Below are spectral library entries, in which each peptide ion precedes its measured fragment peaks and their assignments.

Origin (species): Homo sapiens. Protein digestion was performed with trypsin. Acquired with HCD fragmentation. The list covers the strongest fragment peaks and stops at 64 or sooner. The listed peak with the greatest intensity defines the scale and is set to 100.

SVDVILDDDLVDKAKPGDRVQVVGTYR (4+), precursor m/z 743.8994
• 114.0916[4]
• 120.0809[4]
• 129.1021[4]
• 136.0757[3] imm. Y
• 159.1128[100] a2
• 175.1189[4] y1
• 185.1649[5] int(VI-CO)
• 187.1077[59] b2
• 199.1805[5] int(IL-CO)
• 213.1601[3] int(VI)
• 215.1027[17] int(VD)
• 227.1757[3] int(IL)
• 302.1346[81] b3
• 328.1867[13] int(DVI)
• 344.1444[3] int(LDD)
• 346.0876[4] int(DDD)
• 373.2081[20] a4
• 383.1915[4] b4-H2O
• 397.2074[3]
• 401.2031[34] b4
• 415.2199[3]
• 441.2695[2] int(DVIL)
• 459.1722[7] int(LDDD)
• 486.2922[4] a5
• 496.2764[5] b5-H2O
• 514.2875[9] b5
• 539.3113[9] y9²⁺
• 558.2407[3]
• 572.2562[6]
• 597.3279[3]
• 644.3464[3]
• 667.7119[6] y18³⁺
• 671.3250[3]
• 673.8622[30] y12²⁺
• 706.0543[7] y19³⁺
• 737.9082[7] y13²⁺
• 738.4099[9] y13²⁺ M+1
• 773.4301[11] y14²⁺
• 773.9292[13] y14²⁺ M+1
• 777.0623[2]
• 782.7413[37] y21³⁺
• 786.3463[3]
• 814.7650[6]
• 820.4360[79] y22³⁺
• 837.4853[13]
• 837.9758[16]
• 852.1293[4]
• 858.1293[65] y23³⁺
• 891.1522[14] y24³⁺
• 894.9904[17] y16²⁺
• 923.8256[4]
• 924.8102[2]
• 929.4987[44] y25³⁺
• 944.5252[10] y17²⁺
• 1001.0605[5] y18²⁺
• 1058.5879[3] y19²⁺
• 1059.0806[5] y19²⁺ M+1
• 1116.0955[4] y20²⁺
• 1116.5948[7] y20²⁺ M+1
• 1165.0779[3]
• 1165.5995[2]
• 1173.6082[10] y21²⁺
• 1174.1066[17] y21²⁺ M+1
• 1230.1572[7] y22²⁺
How sure: 0.99

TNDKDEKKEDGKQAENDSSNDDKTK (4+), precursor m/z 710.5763
• 129.0656[12]
• 129.1021[100] y1-H2O
• 130.0861[11] y1-NH3
• 147.1127[19] y1
• 171.0764[9]
• 188.1030[8] a2
• 199.0711[10] b2-NH3
• 216.0975[29] b2
• 226.1182[15]
• 230.0771[17] int(ND)
• 230.1499[13] y2-H2O
• 240.1338[8]
• 244.1288[18] int(DK)
• 248.1601[46] y2
• 331.1245[22] b3
• 341.1445[8]
• 359.1559[10] int(DKD)
• 376.2549[33] y3
• 404.1951[11] y7²⁺
• 447.7094[13] y8²⁺
• 473.1992[10] int(NDKD)
• 480.2413[15] b8²⁺
• 491.2816[32] y4
• 544.7642[13] b9²⁺
• 572.9376[8] b15³⁺
• 574.2458[34] b5
• 602.2778[15] b10²⁺
• 606.3086[20] y5
• 610.9560[9] b16³⁺
• 616.2931[10]
• 643.6215[9]
• 649.2943[20] b17³⁺
• 681.3065[9]
• 686.8240[8]
• 694.8391[11] b12²⁺
• 702.0670[18]
• 702.3271[8]
• 703.2850[19] b6
• 706.3207[28] precursor-NH3⁴⁺
• 706.5717[30] precursor-NH3⁴⁺ M+1
• 720.3521[31] y6
• 750.3524[12] b13-NH3²⁺
• 758.8643[10] b13²⁺
• 794.3817[11] b14²⁺
• 807.3842[58] y7
• 818.8741[12] y15²⁺
• 831.3835[20] b7
• 837.3939[11]
• 858.9063[15] b15²⁺
• 875.4155[14]
• 875.7355[18]
• 894.4150[48] y8
• 895.4340[23]
• 908.0771[8]
• 913.7673[8]
• 932.4035[11]
• 940.9088[9] y17²⁺
• 941.4087[11] y17²⁺ M+1
• 973.4376[11] b17²⁺
• 1009.4635[26]
• 1010.4453[12]
• 1123.5134[23]
• 1252.5629[9]
• 1323.6036[14]
How sure: 0.99